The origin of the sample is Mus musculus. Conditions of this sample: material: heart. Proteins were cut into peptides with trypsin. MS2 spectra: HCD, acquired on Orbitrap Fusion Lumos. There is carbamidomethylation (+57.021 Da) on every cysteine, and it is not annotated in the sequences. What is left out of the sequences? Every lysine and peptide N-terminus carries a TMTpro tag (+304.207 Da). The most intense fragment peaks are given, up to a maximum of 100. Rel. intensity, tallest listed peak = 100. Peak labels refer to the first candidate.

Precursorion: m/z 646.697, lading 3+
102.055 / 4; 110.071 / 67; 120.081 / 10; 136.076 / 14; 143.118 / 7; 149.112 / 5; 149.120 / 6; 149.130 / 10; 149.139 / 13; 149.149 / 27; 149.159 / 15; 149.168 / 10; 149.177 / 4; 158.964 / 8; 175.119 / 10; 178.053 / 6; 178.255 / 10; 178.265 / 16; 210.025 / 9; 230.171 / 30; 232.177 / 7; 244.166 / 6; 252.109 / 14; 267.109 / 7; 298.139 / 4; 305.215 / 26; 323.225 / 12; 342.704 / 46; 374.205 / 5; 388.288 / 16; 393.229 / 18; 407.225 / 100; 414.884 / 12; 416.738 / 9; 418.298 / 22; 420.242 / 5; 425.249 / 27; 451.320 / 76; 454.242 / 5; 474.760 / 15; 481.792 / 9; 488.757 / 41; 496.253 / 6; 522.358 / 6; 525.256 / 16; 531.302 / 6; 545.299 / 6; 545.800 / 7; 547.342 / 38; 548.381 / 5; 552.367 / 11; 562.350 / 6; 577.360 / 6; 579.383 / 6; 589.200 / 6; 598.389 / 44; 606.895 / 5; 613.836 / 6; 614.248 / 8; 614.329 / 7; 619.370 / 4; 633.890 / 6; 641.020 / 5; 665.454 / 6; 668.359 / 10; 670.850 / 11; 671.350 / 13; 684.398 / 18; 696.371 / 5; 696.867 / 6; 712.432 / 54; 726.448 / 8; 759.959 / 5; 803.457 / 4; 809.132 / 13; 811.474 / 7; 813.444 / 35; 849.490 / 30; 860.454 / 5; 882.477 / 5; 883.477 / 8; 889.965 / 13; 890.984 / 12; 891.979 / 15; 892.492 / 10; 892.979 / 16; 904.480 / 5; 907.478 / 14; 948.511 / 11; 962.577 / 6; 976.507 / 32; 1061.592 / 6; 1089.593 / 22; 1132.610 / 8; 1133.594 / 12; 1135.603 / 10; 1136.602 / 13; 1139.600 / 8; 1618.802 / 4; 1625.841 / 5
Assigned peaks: Imm-E (102.06), Imm-H (110.07), Imm-F (120.08), Imm-Y (136.08), int HN (252.11), int EH (267.11), intact tag (305.22), b3(2+) (342.70), b4(2+) (407.23), y4-NH3(2+) (416.74), b1 (418.30), y4(2+) (425.25), y1 (451.32), y5(2+) (481.79), b5(2+) (488.76), b6(2+) (545.30), b6(2+) iso1 (545.80), b2 (547.34), y2 (598.39), precursor-NH3(3+) (641.02), b8(2+) (670.85), b8(2+) iso1 (671.35), b3 (684.40), y8(2+) (696.37), y8(2+) iso1 (696.87), y3 (712.43), b4 (813.44), y4 (849.49), a5 (948.51), y5 (962.58), b5 (976.51), a6 (1061.59), b6 (1089.59)
Likeliest peptide: LEHEYIHNFK (confidence 99%)
Modifications: only the fixed ones
Chemical formula: C78[13C]14H138N18[15N]4O23
Monoisotopic mass: 1937.0656 Da
Intensity explained: 57%
Bond coverage: 9 of 9
Residues whose order the peaks leave open: none